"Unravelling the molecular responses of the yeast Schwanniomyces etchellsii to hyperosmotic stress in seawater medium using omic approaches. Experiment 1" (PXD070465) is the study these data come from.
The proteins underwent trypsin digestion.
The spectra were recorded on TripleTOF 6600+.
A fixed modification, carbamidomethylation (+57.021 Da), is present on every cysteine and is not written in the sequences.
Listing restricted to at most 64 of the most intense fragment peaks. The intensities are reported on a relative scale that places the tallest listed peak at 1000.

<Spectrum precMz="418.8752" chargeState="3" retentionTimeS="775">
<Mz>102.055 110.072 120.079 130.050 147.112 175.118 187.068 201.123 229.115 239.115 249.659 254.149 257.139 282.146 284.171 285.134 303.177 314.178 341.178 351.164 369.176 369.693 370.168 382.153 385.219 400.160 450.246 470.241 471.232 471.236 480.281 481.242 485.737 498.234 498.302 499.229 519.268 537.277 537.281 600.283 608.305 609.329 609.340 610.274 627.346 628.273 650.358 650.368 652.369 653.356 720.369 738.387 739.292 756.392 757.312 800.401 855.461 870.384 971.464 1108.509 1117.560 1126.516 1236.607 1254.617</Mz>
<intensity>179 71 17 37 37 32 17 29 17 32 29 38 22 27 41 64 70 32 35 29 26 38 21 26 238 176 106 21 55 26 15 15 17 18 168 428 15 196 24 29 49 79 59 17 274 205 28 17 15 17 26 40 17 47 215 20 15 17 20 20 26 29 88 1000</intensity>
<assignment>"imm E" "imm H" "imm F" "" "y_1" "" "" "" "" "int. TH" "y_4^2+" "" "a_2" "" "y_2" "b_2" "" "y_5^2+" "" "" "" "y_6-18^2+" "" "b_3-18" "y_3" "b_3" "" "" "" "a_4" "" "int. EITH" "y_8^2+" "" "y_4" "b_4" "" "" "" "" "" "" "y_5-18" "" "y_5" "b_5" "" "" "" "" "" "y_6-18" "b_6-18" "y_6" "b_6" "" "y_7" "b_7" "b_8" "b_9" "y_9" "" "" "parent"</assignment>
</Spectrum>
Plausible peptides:
* HFDVEEITHK - 99%
PTMs: none; Error: -0.2 ppm; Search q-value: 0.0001